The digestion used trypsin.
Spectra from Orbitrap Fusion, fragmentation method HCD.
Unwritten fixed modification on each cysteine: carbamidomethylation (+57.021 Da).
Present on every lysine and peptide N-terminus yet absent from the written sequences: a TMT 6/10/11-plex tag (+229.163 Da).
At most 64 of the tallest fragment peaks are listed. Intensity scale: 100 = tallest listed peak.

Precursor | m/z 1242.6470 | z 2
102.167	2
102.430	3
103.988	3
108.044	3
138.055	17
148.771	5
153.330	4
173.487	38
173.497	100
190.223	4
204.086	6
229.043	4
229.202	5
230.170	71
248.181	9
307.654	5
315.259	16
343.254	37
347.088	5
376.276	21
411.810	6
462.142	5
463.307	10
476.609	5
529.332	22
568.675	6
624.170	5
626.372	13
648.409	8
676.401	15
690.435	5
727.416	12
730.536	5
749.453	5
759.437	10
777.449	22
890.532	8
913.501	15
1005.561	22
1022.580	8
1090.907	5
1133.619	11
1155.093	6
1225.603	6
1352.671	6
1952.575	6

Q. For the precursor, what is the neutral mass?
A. With 1.00728 as the proton mass, (m/z − 1.00728) × 2 = 2483.279 Da.

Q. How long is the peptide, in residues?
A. The peptide is 16 residues long.

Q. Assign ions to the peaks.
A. 230.170 is intact tag, 315.259 is a1, 343.254 is b1, 376.276 is y1, 463.307 is y2, 529.332 is b2, 626.372 is y3, 648.409 is a3, 676.401 is b3, 727.416 is y4, 749.453 is a4, 759.437 is b4-18, 777.449 is b4, 890.532 is b5, 913.501 is y5, 1005.561 is b6, 1133.619 is b7

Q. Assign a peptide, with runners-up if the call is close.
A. LWFTLDQPPEDWTYSK
ID confidence: 0.99

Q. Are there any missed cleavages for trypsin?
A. Missed cleavages: none.

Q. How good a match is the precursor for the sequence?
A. Using the theoretical m/z of 1242.6462, one obtains an error of +0.6 ppm.

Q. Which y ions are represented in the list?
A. y1, y2, y3, y4 and y5.

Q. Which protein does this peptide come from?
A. cytochrome-b5 reductase (A0A8D0WV32), residues 421 to 436; number of other genes with the same peptide: 7.